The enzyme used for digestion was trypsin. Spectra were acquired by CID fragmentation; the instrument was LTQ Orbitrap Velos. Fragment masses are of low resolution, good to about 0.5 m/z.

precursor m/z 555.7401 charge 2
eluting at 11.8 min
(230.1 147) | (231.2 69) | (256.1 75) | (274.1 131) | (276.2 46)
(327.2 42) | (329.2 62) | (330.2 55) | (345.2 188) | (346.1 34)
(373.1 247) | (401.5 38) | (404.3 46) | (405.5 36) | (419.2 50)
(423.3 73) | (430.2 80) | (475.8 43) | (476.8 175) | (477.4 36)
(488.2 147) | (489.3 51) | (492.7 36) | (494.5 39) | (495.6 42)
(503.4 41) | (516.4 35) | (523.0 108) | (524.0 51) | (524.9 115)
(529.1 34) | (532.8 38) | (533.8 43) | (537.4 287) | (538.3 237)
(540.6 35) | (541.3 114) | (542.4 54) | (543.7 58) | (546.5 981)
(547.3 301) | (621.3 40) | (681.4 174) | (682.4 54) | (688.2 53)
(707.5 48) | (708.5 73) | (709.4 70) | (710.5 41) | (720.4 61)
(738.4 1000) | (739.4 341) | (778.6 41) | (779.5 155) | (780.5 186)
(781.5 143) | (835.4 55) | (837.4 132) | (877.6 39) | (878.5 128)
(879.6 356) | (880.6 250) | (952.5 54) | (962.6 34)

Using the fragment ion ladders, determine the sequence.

Converting the precursor at m/z 555.7401 (2+) to neutral mass gives 1109.466 Da.

y series (read from the C-terminus; start 19.018, water plus a proton):
y2 276.2: +257.2 = a gap consistent with A + W, or E + K/Q, or R + T
y3 423.3: +147.1 = tentatively F, or M(+15.99)
y5 681.4: +258.1 = tentatively E + E
y6 738.4: +57.0 = G
y7 837.4: +99.0 = V
y8 952.5: +115.1 = D
Step from the last y ion to MH+: 158.0 = a gap consistent with A + S, or G + T

Starting from a proton (1.007), the b series reads from the N-terminus:
b? 274.1: +273.1 = a gap consistent with S + W
b? 373.1: +99.0 = V
b? 430.2: +57.1 = G
b? 688.2: +258.0 = tentatively E + E
b? 835.4: +147.2 = tentatively F, or M(+15.99)
From the last b ion up to MH+ less water: 257.1 = a gap consistent with A + W, or E + K/Q, or R + T

That gives <gap 158.0>DVG<gap 258.0><gap 147.2><gap 257.2>; these steps do not settle the rest.

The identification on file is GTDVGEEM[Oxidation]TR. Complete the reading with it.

- GT: calculated 158.069, observed 158.0
- EE: calculated 258.085, observed 258.0
- M[Oxidation]: calculated 147.035, observed 147.2
- TR: calculated 257.149, observed 257.2
The whole peptide comes to 1109.466 Da, against 1109.466 measured.

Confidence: secure
Interpreted peaks: 256.1: b3-H2O, 274.1: b3, 276.2: y2, 345.2: a4, 373.1: b4, 423.3: y3, 430.2: b5, 476.8: y8++, 541.3: b6-H2O, 542.4: b6-H2O 13C, 546.5: parent-H2O++, 681.4: y5, 682.4: y5 13C, 688.2: b7, 738.4: y6, 739.4: y6 13C, 835.4: b8, 837.4: y7, 952.5: y8